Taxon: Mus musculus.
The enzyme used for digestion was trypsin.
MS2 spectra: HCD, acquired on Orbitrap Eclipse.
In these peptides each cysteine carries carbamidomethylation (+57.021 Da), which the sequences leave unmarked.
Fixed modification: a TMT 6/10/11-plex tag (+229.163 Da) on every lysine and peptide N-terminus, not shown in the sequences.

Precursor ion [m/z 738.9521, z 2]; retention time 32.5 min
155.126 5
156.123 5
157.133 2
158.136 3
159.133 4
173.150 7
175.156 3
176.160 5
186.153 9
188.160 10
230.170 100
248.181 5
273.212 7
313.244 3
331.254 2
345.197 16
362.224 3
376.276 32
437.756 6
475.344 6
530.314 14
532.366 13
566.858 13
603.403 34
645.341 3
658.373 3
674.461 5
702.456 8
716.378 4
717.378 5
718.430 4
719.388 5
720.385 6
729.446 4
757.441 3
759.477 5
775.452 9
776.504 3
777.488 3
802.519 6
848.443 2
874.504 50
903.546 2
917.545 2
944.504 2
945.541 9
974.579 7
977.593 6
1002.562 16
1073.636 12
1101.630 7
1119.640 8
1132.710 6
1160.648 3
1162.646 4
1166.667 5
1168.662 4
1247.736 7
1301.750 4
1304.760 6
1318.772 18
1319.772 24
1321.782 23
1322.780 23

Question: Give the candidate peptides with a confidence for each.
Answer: DKGDAGVK
Confidence in the match: 99%
Runners-up: -

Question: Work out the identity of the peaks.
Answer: y1 376.276; y2 475.344; y3 532.366; y4 603.403; y5 718.430; y6 775.452; y7 1132.710; y7 2+ 566.858; b1 345.197; b2 702.456; b3 759.477; b4 874.504; b4 2+ 437.756; b5 945.541; b6 1002.562; b7 1101.630; y6-H2O 757.441; a2 674.461; a5 917.545; a7 1073.636; int(KGD) 530.314; intact tag 230.170

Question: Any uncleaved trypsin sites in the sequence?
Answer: Uncut after K2; total 1.

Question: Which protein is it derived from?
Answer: D-beta-hydroxybutyrate dehydrogenase, mitochondrial (Bdh1, Q80XN0), residues 90 to 97.